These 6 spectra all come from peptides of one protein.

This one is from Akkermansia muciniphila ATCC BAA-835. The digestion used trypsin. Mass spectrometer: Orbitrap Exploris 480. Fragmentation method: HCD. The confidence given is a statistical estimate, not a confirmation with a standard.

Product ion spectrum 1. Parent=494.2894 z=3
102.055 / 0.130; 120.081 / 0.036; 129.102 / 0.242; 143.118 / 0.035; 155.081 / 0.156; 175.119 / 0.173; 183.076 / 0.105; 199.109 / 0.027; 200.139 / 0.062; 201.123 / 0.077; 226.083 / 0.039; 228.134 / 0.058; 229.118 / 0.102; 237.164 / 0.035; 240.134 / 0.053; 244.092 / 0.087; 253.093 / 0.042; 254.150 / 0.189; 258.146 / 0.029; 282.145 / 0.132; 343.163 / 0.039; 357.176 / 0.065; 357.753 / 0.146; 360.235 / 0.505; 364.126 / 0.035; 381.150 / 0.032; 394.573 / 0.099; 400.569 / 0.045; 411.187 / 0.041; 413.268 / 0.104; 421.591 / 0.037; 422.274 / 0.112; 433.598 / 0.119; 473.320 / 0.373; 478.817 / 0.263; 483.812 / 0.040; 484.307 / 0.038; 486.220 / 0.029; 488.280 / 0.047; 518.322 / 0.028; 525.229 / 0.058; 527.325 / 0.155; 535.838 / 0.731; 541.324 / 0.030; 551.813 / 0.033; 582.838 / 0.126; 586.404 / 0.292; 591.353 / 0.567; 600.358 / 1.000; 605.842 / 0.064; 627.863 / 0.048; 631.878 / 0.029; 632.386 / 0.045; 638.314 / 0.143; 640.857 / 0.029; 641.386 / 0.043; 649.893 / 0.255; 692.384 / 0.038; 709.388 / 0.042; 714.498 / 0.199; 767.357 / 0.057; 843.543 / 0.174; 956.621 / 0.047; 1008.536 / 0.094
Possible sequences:
#1 [Gln->pyro-Glu]-QAVENLEKLLGKR | 0.99
Peak annotations: y10++ 600.358, y9++ 535.838, y10-H2O++ 591.353, y3 360.235, y4 473.320, y5 586.404, y8++ 478.817, y11++ 649.893, y6 714.498, a3 254.150, y7 843.543, y1 175.119, a2 155.081, y9-NH3++ 527.325, y6++ 357.753, b6 638.314, b3 282.145, immonium E 102.055, y11+++ 433.598, y7++ 422.274, b2 183.076, y7-H2O++ 413.268, internal-VE 229.118, b9 1008.536, internal-EN 244.092, internal-VE-CO 201.123, internal-ENL 357.176, internal-NL-CO 200.139, internal-NL 228.134, b5 525.229, b7 767.357, internal-EK-H2O 240.134, parent-H2O+++ 488.280, y8 956.621, y11-NH3++ 641.386, b4 411.187, internal-VEN 343.163, internal-EN-H2O 226.083, y4++ 237.164, internal-ENLE 486.220, internal-EK 258.146

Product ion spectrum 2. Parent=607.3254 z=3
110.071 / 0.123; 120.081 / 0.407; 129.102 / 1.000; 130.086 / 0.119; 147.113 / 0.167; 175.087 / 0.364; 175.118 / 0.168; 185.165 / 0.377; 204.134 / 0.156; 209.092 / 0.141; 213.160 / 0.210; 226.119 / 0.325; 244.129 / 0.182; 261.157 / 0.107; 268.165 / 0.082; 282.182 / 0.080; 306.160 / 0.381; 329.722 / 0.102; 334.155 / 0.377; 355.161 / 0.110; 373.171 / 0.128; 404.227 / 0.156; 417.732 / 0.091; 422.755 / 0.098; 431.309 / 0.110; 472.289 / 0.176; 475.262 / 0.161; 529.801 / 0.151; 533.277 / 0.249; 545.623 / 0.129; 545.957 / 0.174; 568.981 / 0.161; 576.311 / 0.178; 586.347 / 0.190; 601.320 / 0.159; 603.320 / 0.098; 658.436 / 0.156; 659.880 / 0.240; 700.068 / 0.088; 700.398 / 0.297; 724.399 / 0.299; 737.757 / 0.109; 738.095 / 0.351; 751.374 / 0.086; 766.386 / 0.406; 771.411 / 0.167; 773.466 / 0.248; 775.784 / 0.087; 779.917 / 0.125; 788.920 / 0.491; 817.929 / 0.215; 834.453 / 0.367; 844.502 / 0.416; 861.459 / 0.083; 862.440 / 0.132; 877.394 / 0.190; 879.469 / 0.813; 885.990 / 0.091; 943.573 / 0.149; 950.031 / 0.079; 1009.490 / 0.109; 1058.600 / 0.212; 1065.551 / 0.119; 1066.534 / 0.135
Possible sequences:
#1 DKEEFLDVADNLKKR | 0.99
Peak annotations: y13++ 788.920, y7 844.502, immonium F 120.081, b2-H2O 226.119, y12++ 724.399, y6 773.466, y11++ 659.880, y9 1058.600, y10++ 586.347, b7 877.394, b2 244.129, y8++ 472.289, y1 175.118, y14+++ 568.981, parent-H2O+++ 601.320, y5 658.436, y9++ 529.801, y8 943.573, b3 373.171, y13-H2O++ 779.917, b3-H2O 355.161, y3 431.309, y5++ 329.722, y7++ 422.755
Probable co-eluting peptide: FWLYRNEGK, 2+, precursor 606.81. Ions: y1 147.113, y2 204.134, b2 334.155, y5 603.320, y6 766.386, y7 879.469, b7 1009.490, y8 1065.551

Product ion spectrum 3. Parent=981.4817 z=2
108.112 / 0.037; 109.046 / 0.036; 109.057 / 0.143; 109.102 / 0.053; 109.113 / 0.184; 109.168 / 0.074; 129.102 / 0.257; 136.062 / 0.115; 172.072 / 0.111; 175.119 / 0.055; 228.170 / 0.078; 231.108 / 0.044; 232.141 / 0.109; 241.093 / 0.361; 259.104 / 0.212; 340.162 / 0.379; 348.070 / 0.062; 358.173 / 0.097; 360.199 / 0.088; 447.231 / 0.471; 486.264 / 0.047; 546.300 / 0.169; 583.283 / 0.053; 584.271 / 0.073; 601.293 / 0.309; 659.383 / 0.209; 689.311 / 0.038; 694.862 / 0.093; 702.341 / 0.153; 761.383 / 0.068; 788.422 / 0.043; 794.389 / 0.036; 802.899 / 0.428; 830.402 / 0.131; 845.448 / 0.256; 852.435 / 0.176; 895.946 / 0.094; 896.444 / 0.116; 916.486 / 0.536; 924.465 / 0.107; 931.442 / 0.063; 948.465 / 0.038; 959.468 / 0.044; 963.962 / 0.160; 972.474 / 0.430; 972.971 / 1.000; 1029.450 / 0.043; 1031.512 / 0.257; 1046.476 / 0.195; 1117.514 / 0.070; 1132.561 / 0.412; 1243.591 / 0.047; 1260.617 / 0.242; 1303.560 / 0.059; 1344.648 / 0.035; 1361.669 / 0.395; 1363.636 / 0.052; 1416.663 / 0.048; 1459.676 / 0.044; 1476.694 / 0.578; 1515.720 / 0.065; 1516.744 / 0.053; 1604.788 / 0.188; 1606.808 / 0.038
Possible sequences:
#1 NGSVKDTQTDAGELVSQGR | 0.99
Peak annotations: parent-NH3++ 972.971, y14 1476.694, y9 916.486, y4 447.231, parent-H2O++ 972.474, y15++ 802.899, y11 1132.561, y13 1361.669, b4-H2O 340.162, b3-H2O 241.093, b6 601.293, y10 1031.512, y8 845.448, y12 1260.617, b3 259.104, y6 659.383, b10 1046.476, y15 1604.788, y16++ 852.435, y5 546.300, b7 702.341, b8 830.402, y17++ iso1 896.444, b2 172.072, y2 232.141, y18++ 924.465, b4 358.173, y17++ 895.946, y3 360.199, internal-VK 228.170, b6-NH3 584.271, b11 1117.514, b15 1515.720, b9 931.442, y1 175.119, b6-H2O 583.283, b14 1416.663, b5 486.264, y12-NH3 1243.591, y14-NH3 1459.676, a3 231.108, b10-NH3 1029.450, y7 788.422, y15-NH3++ 794.389, y13-NH3 1344.648

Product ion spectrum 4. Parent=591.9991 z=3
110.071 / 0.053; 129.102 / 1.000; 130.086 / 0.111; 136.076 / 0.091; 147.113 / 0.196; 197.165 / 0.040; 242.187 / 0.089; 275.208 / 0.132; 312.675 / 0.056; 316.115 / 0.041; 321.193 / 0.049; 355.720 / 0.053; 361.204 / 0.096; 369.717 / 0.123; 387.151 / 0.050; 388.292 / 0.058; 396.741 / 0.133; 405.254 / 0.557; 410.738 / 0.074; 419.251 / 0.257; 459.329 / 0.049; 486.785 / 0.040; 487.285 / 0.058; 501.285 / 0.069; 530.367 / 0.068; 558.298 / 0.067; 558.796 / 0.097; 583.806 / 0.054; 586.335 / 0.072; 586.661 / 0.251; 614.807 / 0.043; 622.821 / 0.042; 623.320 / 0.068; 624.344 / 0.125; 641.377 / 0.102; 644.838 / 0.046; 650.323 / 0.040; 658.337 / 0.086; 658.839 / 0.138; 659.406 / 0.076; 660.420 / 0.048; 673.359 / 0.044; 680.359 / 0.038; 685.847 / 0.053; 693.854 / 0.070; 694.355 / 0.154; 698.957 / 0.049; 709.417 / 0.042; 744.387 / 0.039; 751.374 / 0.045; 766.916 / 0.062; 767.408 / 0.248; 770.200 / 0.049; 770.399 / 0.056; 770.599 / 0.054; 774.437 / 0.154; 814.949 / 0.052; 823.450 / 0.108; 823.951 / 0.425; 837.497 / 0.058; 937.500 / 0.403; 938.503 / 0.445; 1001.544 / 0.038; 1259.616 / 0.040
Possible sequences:
#1 KLERNPVYDEAALKK | 0.99
Peak annotations: y1-H2O 129.102, y8 iso1 938.503, y8 937.500, b7++ 419.251, y1 147.113, y7 774.437, y2 275.208, b6++ 369.717, y1-NH3 130.086, y14++ 823.450, b5 641.377, y10-NH3++ 558.796, b6-NH3++ 361.204, immonium Y 136.076, b2 242.187, b11++ 658.337, y6 659.406, b7-NH3++ 410.738, b12++ 693.854, y5 530.367, b9++ 558.298, y13++ 766.916, b7 837.497, y3 388.292, b5-NH3++ 312.675, internal-DEAA 387.151, b5++ 321.193, y4 459.329, b10++ 622.821, internal-DEA 316.115

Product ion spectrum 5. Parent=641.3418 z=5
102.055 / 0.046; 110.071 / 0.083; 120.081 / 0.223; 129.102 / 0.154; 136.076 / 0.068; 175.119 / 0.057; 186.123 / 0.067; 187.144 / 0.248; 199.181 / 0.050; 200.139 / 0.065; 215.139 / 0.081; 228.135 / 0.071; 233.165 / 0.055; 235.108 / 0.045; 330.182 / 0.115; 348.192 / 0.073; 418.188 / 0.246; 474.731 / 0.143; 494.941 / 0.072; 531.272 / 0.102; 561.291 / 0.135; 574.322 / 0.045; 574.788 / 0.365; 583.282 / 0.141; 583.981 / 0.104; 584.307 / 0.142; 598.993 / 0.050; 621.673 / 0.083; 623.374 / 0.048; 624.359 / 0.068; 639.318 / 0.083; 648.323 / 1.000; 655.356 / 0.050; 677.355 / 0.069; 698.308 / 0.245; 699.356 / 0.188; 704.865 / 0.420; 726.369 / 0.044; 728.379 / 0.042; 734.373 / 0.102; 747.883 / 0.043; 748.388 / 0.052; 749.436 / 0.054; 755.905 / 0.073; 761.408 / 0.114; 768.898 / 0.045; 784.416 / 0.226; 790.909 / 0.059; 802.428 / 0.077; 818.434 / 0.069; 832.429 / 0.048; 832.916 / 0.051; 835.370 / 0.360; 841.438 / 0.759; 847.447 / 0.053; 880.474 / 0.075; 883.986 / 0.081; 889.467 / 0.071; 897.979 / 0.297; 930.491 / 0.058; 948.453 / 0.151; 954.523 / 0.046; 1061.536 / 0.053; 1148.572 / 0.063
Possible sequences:
#1 TLGKAYKDRYSNLGNLLFSLLHDSSYAR | 0.99
Peak annotations: y11++ 648.323, b15++ 841.438, y12++ 704.865, y10++ 574.788, y7 835.370, b16++ 897.979, a2 187.144, y7++ 418.188, y6 698.308, b14++ 784.416, immonium F 120.081, b12++ 699.356, y8 948.453, y8++ 474.731, y5 583.282, b15+++ 561.291, internal-LFS-H2O 330.182, y13++ 761.408, y9++ 531.272, immonium H 110.071, y11-H2O++ 639.318, b2 215.139, internal-LFS 348.192, b13++ 755.905, internal-NL 228.135, b16-NH3++ 889.467, y14++ 818.434, immonium Y 136.076, internal-GK 186.123, internal-KA 200.139, y10 1148.572, y1 175.119, y9 1061.536, b15-NH3++ 832.916, b16+++ 598.993, b15-H2O++ 832.429, b17++ 954.523, internal-AY 235.108

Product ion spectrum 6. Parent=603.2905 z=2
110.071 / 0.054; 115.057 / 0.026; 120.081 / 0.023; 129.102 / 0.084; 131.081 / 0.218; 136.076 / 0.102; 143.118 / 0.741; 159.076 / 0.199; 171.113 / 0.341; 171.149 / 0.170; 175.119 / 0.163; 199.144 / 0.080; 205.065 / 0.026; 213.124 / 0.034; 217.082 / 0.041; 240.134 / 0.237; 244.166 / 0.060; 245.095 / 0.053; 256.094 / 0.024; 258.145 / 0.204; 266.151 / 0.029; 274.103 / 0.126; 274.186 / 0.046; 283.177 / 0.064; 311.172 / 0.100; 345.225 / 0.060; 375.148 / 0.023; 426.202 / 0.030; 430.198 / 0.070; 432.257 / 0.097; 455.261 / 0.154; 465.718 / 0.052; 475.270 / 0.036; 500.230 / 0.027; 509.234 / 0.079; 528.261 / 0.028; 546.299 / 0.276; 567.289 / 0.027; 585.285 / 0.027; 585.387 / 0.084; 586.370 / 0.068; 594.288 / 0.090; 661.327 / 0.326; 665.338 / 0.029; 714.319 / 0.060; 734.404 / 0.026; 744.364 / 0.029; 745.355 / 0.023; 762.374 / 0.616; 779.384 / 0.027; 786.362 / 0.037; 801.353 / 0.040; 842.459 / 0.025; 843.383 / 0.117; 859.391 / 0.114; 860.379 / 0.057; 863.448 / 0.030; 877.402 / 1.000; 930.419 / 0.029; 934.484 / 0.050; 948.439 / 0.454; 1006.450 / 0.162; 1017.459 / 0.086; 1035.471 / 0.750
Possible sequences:
#1 GLSADTDNSAVR | 0.99
Peak annotations: y8 877.402, y10 1035.471, a2 143.118, y7 762.374, y9 948.439, b2 171.113, y6 661.327, y5 546.299, b3-H2O 240.134, internal-SA-CO 131.081, b3 258.145, internal-SA 159.076, y1 175.119, internal-SAD 274.103, y8-H2O 859.391, b4-H2O 311.172, y4 432.257, parent-H2O++ 594.288, y10-H2O 1017.459, y10-H2O++ 509.234, y8-H2O++ 430.198, y3 345.225, y8-NH3 860.379, y9-H2O++ 465.718, y2 274.186, internal-DT 217.082, b5-H2O 426.202, y7-H2O 744.364, internal-SAD-H2O 256.094, internal-SADT 375.148, y7-NH3 745.355
Probable co-eluting peptide: VVYGSEDPNPK, 2+, precursor 602.79. Ions: b2 199.144, y2 244.166, y4 455.261, y7 786.362, y8 843.383, y9 1006.450

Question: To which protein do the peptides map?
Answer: Alpha-2-macroglobulin domain protein (Amuc_1565, B2ULJ9).